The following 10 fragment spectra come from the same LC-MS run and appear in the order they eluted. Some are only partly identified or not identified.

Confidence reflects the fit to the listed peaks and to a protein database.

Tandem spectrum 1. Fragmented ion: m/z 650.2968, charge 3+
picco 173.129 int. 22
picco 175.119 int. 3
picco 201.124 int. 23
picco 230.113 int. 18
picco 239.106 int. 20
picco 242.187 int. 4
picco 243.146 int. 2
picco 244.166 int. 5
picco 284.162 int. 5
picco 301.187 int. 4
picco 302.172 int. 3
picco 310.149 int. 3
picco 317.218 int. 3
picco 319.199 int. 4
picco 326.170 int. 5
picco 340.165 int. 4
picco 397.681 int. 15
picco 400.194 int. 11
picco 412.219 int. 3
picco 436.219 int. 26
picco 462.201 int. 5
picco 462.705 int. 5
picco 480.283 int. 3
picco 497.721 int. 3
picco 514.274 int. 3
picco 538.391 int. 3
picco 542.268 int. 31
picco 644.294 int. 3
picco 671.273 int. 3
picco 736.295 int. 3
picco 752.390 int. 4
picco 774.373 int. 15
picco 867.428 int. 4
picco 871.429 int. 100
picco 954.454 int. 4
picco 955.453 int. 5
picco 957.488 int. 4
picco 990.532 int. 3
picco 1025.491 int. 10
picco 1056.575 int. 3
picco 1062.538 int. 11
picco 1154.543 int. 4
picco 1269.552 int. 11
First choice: ARGDAAHDEASDSGQYGLK with an M+1 precursor 99%
Monoisotopic mass: 1946.8718 Da
Share of listed intensity explained: 31%
Precursor neutral mass: 1947.869 Da (M+1 peak)
What each peak is: 242.187 [y2-H2O], 317.218 [y3], 340.165 [b7 2+], 397.681 [b8 2+], 400.194 [b4], 462.201 [b9 2+], 462.705 [b9 2+ isotope], 480.283 [y4], 497.721 [b10 2+], 514.274 [a6], 542.268 [b6], 644.294 [precursor-NH3 3+], 752.390 [y7], 867.428 [y8], 954.454 [y9], 955.453 [y9 isotope], 1025.491 [y10], 1154.543 [y11], 1269.552 [y12]

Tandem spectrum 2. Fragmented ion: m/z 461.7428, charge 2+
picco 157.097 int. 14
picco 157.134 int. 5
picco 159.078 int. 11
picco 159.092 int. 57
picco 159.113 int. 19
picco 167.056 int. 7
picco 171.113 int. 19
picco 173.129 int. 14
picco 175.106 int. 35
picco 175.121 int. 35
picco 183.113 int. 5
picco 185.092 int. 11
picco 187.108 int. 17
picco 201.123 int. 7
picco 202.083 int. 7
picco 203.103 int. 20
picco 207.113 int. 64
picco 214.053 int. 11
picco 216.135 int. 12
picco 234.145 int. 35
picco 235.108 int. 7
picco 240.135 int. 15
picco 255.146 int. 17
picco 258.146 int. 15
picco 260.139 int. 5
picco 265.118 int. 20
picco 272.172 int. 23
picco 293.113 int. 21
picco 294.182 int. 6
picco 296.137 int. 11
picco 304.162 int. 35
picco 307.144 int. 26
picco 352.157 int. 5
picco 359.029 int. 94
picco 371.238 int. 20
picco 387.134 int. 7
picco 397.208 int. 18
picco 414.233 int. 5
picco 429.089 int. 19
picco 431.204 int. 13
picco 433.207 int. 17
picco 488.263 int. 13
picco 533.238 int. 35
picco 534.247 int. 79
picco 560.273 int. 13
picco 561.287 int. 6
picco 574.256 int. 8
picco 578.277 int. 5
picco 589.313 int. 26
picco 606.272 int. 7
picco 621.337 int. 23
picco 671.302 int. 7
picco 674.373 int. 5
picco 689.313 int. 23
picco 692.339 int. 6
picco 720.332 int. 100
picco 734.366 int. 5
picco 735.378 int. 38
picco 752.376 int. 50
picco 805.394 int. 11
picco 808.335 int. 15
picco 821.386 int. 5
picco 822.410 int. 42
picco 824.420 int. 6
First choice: VSNSYVPR with an M+1 precursor 99%
Monoisotopic mass: 920.4716 Da
Share of listed intensity explained: 26%
Precursor neutral mass: 921.471 Da (M+1 peak)
What each peak is: 159.113 [a2], 175.121 [y1], 187.108 [b2], 255.146 [y2-NH3], 272.172 [y2], 371.238 [y3], 533.238 [b5-H2O], 534.247 [b5-H2O isotope], 621.337 [y5], 735.378 [y6], 822.410 [y7]

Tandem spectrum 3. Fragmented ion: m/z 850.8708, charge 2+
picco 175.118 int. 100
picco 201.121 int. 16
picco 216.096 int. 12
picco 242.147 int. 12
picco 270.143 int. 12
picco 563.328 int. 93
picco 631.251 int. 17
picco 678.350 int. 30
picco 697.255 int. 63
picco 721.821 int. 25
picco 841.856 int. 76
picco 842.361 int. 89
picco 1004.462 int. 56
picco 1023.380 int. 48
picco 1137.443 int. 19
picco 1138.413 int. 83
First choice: unknown
Precursor neutral mass: 1699.727 Da

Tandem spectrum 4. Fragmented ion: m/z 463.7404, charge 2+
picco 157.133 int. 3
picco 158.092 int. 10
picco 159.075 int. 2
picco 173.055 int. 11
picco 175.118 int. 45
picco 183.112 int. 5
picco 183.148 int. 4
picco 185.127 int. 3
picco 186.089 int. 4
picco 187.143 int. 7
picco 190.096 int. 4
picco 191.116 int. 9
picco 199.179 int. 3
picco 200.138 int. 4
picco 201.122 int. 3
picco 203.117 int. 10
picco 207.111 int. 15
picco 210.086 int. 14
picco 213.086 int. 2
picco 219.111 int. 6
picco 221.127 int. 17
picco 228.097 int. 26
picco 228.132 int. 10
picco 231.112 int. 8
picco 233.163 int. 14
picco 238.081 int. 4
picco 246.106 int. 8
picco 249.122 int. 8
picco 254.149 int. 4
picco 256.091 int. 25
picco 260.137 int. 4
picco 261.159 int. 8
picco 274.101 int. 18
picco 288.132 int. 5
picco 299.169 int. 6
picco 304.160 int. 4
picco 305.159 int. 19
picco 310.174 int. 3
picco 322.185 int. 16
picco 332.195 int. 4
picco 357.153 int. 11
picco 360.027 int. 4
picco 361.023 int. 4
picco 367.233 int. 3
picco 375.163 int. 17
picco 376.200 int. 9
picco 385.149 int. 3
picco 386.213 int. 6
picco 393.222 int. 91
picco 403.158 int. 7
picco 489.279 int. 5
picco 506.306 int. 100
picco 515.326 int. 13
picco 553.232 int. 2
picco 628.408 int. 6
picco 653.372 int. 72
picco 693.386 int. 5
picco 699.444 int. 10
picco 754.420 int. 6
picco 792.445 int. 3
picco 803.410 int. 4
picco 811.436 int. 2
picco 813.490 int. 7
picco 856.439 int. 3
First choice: DGTFIAFR 99%
Monoisotopic mass: 925.4658 Da
Error: +0.5 ppm
Share of listed intensity explained: 69%
Precursor neutral mass: 925.466 Da
What each peak is: 157.133 [int(IA-CO)], 158.092 [y1-NH3], 159.075 [int(GT)], 173.055 [b2], 175.118 [y1], 185.127 [int(IA)], 191.116 [int(AF-CO)], 219.111 [int(AF)], 221.127 [int(TF-CO)], 231.112 [int(TF-H2O)], 233.163 [int(FI-CO)], 246.106 [a3], 249.122 [int(TF)], 256.091 [b3-H2O], 261.159 [int(FI)], 274.101 [b3], 305.159 [y2-NH3], 322.185 [y2], 332.195 [int(FIA)], 376.200 [y3-NH3], 393.222 [y3], 403.158 [b4-H2O], 489.279 [y4-NH3], 506.306 [y4], 653.372 [y5], 754.420 [y6], 811.436 [y7]

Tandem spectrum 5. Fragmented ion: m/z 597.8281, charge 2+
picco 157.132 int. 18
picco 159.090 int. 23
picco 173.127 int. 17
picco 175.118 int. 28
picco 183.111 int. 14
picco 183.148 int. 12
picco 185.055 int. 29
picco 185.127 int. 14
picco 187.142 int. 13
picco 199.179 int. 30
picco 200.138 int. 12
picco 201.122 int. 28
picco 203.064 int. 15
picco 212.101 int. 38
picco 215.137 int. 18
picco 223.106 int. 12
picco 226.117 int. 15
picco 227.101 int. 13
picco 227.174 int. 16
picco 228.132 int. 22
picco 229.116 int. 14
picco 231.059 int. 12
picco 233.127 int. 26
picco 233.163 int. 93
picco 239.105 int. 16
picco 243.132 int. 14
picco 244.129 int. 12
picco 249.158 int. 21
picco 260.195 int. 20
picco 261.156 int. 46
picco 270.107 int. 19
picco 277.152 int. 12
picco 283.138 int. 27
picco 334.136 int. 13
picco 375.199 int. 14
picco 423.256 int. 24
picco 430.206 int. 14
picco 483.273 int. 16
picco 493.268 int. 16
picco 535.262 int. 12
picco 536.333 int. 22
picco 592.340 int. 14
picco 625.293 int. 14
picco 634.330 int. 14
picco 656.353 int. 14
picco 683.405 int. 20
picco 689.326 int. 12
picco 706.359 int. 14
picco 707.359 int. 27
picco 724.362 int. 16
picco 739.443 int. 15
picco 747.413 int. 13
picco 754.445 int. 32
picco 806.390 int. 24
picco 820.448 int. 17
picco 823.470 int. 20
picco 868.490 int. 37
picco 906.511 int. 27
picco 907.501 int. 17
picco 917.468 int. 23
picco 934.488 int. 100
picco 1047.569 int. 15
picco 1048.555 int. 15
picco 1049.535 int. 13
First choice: FINLDVPINK plus a sodium ion in place of a proton (+21.982 Da), site not determined 90%
Precursor neutral mass: 1193.642 Da
What each peak is: 233.163 [a2], 244.129 [y2-NH3], 261.156 [b2], 334.136 [int(D[+21.9819]VP)], 375.199 [b3], 625.293 [b5], 706.359 [b6-H2O], 707.359 [y6], 724.362 [b6], 820.448 [y7], 917.468 [b8-NH3], 934.488 [b8], 1047.569 [y9], 1048.555 [b9]

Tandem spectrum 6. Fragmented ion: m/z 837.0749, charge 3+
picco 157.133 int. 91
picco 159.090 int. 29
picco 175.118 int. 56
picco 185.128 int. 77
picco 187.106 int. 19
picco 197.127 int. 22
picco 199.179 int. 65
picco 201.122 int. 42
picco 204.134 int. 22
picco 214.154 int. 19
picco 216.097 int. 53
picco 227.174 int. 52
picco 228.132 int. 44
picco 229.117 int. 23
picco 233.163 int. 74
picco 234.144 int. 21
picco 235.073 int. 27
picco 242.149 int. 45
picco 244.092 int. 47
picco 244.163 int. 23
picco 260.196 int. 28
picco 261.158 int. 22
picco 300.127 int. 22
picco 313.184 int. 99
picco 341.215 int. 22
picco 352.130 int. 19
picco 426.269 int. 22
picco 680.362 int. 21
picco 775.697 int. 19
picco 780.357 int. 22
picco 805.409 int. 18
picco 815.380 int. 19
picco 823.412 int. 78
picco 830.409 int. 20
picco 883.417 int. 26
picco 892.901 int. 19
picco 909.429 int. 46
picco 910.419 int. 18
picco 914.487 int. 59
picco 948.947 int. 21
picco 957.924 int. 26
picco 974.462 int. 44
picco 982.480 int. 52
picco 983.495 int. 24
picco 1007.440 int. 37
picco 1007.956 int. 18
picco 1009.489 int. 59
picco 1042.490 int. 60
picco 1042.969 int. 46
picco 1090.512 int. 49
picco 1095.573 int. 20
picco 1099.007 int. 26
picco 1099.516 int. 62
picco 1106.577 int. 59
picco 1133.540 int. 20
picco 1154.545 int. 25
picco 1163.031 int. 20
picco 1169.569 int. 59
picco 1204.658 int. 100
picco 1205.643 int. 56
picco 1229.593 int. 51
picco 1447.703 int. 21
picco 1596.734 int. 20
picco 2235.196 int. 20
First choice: ALQLAVEHLNGQGDGGMLNTFSSK with a sodium ion in place of a proton (+21.982 Da); the site is not settled 40%
Precursor neutral mass: 2508.203 Da
What each peak is: 157.133 [a2], 185.128 [b2], 234.144 [y2], 300.127 [int(NGQ)], 313.184 [b3], 426.269 [b4], 775.697 [y22 3+], 892.901 [y17 2+], 910.419 [y8-NH3], 1042.490 [y20 2+], 1090.512 [y21-NH3 2+], 1099.007 [y21 2+], 1099.516 [y21 2+ isotope], 1154.545 [y22-NH3 2+], 1163.031 [y22 2+]

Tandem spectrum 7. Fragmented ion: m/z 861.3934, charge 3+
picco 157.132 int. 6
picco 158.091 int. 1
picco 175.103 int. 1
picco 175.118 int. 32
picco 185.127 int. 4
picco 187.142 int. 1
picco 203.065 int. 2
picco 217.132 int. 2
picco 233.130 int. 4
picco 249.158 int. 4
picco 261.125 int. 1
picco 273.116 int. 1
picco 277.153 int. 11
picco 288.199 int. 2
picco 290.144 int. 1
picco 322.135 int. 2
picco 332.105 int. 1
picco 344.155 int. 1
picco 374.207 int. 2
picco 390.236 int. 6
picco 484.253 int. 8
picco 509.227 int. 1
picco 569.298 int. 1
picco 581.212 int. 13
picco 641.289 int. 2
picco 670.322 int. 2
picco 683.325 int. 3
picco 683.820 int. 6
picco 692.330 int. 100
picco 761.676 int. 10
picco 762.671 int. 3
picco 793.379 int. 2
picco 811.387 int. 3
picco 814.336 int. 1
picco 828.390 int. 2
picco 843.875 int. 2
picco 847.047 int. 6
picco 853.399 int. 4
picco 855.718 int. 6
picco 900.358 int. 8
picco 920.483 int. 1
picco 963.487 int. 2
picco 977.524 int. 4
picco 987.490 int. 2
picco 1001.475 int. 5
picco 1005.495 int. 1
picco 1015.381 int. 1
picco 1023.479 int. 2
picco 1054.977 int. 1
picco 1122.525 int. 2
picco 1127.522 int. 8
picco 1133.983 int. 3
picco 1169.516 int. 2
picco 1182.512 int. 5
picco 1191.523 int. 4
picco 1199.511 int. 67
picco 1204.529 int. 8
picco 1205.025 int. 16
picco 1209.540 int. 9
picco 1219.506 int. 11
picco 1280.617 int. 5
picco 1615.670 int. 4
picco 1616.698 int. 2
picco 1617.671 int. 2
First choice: ALDSGDYLLNDPFGDRFTTTADR with a sodium ion in place of a proton (+21.982 Da); the site is not settled 40%
Precursor neutral mass: 2581.158 Da
What each peak is: 157.132 [a2], 158.091 [y1-NH3], 175.118 [y1], 185.127 [b2], 249.158 [int(YL-CO)], 273.116 [y2-NH3], 277.153 [int(YL)], 290.144 [y2], 322.135 [b3], 344.155 [y3-NH3], 390.236 [int(YLL)], 484.253 [y8 2+], 581.212 [b6], 683.325 [y12-H2O 2+], 683.820 [y12-NH3 2+], 692.330 [y12 2+], 793.379 [y7-H2O], 811.387 [y7], 855.718 [precursor-NH3 3+], 1001.475 [y17 2+], 1199.511 [b11], 1204.529 [b22 2+], 1205.025 [b22 2+ isotope], 1615.670 [b15]

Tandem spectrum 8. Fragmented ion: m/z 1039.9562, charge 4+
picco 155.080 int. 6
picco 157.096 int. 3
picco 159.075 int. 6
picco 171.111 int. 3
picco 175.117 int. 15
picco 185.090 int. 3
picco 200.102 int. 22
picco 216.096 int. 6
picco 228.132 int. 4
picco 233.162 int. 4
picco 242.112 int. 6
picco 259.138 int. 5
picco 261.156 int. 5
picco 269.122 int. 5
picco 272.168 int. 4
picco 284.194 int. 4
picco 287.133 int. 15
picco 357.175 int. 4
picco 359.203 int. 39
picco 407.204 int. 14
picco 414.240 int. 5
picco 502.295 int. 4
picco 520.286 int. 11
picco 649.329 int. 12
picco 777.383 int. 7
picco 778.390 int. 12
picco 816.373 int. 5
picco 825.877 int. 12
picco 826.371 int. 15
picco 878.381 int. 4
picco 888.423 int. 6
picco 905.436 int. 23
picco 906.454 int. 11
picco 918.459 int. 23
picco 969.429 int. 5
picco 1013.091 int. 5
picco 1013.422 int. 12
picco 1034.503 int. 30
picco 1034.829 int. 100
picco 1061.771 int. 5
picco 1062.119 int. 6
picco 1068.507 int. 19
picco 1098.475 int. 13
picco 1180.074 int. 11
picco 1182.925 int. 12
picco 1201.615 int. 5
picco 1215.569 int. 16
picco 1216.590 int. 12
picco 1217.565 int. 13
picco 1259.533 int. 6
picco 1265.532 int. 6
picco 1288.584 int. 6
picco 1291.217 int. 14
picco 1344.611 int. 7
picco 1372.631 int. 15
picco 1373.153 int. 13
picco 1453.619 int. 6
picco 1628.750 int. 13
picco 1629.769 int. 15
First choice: GAASPSFNELFMSADNANHPFADDPTSQFYQQELTMR and a sodium ion in place of a proton (+21.982 Da), position not fixed by the fragments 40%
Precursor neutral mass: 4155.796 Da
What each peak is: 175.117 [y1], 200.102 [b3], 259.138 [a4], 269.122 [b4-H2O], 287.133 [b4], 357.175 [int(NEL)], 407.204 [y3], 520.286 [y4], 649.329 [y5], 777.383 [y6], 888.423 [y7-NH3], 905.436 [y7], 1061.771 [y27 3+], 1068.507 [y8], 1098.475 [y18 2+], 1215.569 [y9], 1259.533 [y21 2+], 1628.750 [y13]

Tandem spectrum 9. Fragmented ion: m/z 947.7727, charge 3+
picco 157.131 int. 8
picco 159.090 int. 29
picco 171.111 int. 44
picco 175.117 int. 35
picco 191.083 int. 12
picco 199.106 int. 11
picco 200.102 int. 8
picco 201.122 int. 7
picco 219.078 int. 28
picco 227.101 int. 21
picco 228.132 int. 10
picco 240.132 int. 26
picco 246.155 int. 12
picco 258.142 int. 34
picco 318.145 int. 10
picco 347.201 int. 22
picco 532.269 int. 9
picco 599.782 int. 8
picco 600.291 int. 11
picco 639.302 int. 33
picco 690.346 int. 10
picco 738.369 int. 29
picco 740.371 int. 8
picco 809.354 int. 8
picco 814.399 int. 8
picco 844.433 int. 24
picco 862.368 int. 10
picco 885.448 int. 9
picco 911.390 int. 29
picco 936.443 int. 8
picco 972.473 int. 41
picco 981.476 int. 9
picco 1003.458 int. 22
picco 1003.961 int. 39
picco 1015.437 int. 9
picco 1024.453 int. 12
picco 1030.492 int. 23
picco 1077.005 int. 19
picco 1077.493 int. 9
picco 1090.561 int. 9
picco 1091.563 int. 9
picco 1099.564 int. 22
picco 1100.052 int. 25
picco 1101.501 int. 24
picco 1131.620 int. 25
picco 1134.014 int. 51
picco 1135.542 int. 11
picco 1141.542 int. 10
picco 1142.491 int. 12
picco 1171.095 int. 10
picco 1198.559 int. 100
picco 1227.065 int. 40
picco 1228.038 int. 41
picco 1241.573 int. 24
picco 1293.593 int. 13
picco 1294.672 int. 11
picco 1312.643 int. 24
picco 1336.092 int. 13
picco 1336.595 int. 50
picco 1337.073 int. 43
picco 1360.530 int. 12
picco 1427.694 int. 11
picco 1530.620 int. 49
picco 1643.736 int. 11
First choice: AVSMWNFAIVNC[+57.0215]DLPESFVYEATR with a sodium ion in place of a proton (+21.982 Da); the site is not settled 90%
Precursor neutral mass: 2840.296 Da
What each peak is: 159.090 [immonium W], 171.111 [b2], 175.117 [y1], 191.083 [int(SM-CO)], 199.106 [int(PE-CO)], 219.078 [int(SM)], 227.101 [int(PE)], 240.132 [b3-H2O], 258.142 [b3], 318.145 [int(VSM)], 347.201 [y3], 599.782 [y10 2+], 639.302 [y5], 738.369 [y6], 885.448 [y7], 911.390 [y15 2+], 972.473 [y8], 1003.458 [y17 2+], 1003.961 [y17 2+ isotope], 1077.005 [y18 2+], 1101.501 [y9], 1134.014 [y19 2+], 1198.559 [y10], 1227.065 [y20 2+], 1336.092 [y22 2+], 1530.620 [b13], 1643.736 [b14]

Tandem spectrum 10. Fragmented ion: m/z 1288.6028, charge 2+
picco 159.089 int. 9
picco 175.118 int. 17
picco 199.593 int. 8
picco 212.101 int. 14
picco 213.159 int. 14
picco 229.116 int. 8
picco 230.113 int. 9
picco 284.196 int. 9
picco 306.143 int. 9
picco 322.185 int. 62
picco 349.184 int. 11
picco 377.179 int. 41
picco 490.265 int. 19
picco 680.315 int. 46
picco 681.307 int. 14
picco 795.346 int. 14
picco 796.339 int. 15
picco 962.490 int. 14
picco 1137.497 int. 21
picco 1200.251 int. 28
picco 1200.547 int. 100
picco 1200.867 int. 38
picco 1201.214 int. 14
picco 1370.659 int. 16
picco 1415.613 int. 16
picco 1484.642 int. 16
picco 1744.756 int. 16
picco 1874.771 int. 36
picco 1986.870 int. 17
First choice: ASAFIVIENFTNMLNDDWGDFR with an M+1 precursor 90%
Monoisotopic mass: 2574.1849 Da
Share of listed intensity explained: 64%
Precursor neutral mass: 2575.191 Da (M+1 peak)
What each peak is: 159.089 [immonium W], 175.118 [y1], 212.101 [b3-H2O], 213.159 [int(IV)], 230.113 [b3], 306.143 [int(SAF)], 322.185 [y2], 349.184 [a4], 377.179 [b4], 490.265 [b5], 680.315 [y5], 795.346 [y6], 1137.497 [y9], 1200.547 [y20-NH3 2+], 1744.756 [y14], 1986.870 [y16]

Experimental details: Cleaved with trypsin. The measurements were made on Q Exactive.